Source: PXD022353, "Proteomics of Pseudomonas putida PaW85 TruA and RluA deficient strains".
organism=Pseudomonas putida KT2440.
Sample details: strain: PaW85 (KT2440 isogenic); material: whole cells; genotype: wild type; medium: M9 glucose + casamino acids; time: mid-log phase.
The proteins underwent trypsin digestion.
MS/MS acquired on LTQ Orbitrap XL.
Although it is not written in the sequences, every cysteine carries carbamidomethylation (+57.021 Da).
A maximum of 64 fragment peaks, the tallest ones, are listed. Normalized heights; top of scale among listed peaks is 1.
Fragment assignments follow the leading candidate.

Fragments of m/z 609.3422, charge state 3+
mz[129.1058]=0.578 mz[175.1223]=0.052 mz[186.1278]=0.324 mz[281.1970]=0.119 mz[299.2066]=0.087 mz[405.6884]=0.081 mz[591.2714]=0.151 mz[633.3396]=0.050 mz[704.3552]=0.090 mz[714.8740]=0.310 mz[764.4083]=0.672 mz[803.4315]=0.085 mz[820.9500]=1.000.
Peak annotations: 591.2714 [y5] | 704.3552 [y6] | 803.4315 [y7] | 714.8740 [y13++] | 764.4083 [y14++] | 820.9500 [y15++] | 299.2066 [b3] | 281.1970 [b3-H2O]
Proposed peptide: GKLVSRPVGEVLSEAER
Match confidence: 0.90
Mods: none
Monoisotopic mass: 1825.0058 Da
Mass error: -0.5 ppm
Source protein: Ribosomal protein uS12 methylthiotransferase RimO (rimO, Q88NL0)
Residues: 165-181
Neutral mass: 1825.005 Da
Residues whose order the peaks leave open: G1-K2, S5-E10, S13-R17